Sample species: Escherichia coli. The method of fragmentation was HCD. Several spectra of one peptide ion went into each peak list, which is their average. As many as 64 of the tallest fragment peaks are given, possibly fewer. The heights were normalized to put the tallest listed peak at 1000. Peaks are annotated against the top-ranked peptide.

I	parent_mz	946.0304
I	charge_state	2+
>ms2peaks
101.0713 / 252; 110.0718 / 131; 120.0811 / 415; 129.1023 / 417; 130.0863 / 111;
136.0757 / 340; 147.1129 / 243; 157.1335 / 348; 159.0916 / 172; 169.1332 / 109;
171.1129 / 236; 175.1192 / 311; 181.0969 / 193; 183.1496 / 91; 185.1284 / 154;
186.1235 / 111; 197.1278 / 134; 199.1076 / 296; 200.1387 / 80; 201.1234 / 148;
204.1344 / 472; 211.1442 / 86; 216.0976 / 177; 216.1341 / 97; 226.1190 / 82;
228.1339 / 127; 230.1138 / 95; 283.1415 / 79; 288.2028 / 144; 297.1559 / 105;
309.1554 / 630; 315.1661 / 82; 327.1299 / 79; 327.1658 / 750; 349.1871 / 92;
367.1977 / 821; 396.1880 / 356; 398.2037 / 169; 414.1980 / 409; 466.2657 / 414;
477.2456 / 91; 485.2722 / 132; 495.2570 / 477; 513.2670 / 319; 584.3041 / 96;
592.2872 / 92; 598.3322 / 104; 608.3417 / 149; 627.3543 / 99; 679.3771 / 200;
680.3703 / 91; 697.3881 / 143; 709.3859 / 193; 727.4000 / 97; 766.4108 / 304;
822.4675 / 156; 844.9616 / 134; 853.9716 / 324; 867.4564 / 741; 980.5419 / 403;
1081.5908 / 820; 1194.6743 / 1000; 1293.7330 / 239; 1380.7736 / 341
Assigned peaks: y1 +K at 147.1129; y2 +G at 204.1344; y3 +Y at 367.1977; y4 +V at 466.2657; y6 +NV at 679.3771; y7 +S at 766.4108; y8 +T at 867.4564; y9 +I at 980.5419; y10 +T at 1081.5908; y11 +L at 1194.6743; y12 +V at 1293.7330; y13 +S at 1380.7736; y16++ +PTQ at 853.9716; b2 +AI at 185.1284; b7 at 697.3881; y1-H2O at 129.1023; y1-NH3 at 130.0863; y2-H2O at 186.1235; y3-H2O at 349.1871; y16-H2O++ at 844.9616; a2 at 157.1335; internal-PT-CO at 171.1129; internal-PT-H2O at 181.0969; internal-IP-CO at 183.1496; internal-PT at 199.1076; internal-IP at 211.1442; internal-QS at 216.0976; internal-TQ at 230.1138; internal-QSV-H2O at 297.1559; internal-PTQ-H2O at 309.1554; internal-QSV at 315.1661; internal-PTQ at 327.1658; internal-PTQS at 414.1980; internal-PTQSV at 513.2670; Q immonium at 101.0713; Y immonium at 136.0757; y6 13C at 680.3703
Best candidate: AIPTQSVLTITSNVVYGK
Estimated probability: 99%
Next best: none
Calculated monoisotopic mass: 1890.0462 Da
Protein: Formate acetyltransferase 1 (pflB, P09373)
Taxon: Escherichia coli